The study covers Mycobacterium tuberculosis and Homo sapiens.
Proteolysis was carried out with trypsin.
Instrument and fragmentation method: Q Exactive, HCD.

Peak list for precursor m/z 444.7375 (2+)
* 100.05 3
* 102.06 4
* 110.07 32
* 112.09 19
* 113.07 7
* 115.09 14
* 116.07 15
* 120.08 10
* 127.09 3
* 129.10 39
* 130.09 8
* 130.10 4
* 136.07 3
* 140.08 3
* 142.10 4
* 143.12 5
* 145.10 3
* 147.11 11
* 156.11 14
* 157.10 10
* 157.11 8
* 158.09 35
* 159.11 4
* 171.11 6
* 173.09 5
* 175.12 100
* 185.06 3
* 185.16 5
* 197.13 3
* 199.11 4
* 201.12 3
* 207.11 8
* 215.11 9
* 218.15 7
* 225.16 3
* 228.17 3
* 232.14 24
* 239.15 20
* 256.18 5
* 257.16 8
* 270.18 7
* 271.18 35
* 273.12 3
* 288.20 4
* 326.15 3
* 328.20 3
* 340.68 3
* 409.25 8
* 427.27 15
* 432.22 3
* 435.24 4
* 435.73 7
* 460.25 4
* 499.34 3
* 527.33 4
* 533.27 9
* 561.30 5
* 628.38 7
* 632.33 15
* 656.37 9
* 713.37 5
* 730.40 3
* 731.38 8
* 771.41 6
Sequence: no peptide assigned